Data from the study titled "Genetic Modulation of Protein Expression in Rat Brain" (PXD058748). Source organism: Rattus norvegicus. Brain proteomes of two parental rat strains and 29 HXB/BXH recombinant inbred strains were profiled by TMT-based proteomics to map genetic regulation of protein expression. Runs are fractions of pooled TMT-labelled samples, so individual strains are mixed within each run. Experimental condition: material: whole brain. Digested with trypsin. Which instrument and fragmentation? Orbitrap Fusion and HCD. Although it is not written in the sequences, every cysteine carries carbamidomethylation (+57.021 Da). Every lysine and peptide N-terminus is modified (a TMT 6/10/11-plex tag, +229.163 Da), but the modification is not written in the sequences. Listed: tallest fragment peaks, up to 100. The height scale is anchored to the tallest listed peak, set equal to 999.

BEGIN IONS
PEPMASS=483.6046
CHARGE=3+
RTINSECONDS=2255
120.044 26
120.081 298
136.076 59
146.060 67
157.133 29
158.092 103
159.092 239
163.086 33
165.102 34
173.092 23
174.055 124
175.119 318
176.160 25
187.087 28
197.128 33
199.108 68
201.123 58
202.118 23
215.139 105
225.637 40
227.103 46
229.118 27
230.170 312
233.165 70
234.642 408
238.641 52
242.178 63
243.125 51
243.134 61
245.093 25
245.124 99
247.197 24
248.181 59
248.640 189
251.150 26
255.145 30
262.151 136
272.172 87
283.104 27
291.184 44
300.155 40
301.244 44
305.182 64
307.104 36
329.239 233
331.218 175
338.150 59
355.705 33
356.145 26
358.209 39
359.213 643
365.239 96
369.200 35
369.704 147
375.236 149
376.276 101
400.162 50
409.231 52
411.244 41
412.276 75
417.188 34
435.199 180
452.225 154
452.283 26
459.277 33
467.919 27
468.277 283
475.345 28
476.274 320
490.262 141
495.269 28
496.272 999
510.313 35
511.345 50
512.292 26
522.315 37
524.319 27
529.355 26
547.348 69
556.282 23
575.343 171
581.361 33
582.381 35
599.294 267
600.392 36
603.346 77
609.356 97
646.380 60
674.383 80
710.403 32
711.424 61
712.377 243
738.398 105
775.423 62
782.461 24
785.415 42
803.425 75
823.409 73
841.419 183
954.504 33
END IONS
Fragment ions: y1 at 175.119, y2 at 262.151, y3 at 375.236, y4 at 490.262, y5 at 603.346, y6 at 674.383, y7 at 803.425, b1 at 329.239, b2 at 476.274, b3 at 575.343, b4 at 646.380, b5 at 775.423, y1-NH3 at 158.092, y2-NH3 at 245.124, y3-NH3 at 358.209, y7-H2O at 785.415, b2-CH4SO at 412.276, b3-CH4SO at 511.345, b4-CH4SO at 582.381, b5-CH4SO at 711.424, b6-CH4SO at 782.461, a1 at 301.244, a3 at 547.348, internal VAE at 300.155, tag ion at 230.170
Top hit: VM(ox)VAEALDISR (secure)
Modified residues: oxidation on M2
Formula: C59[13C]4H110N15[15N]O20S
Calculated monoisotopic mass: 1447.7908 Da
Precursor mass error: +0.8 ppm
Order taken from the database: none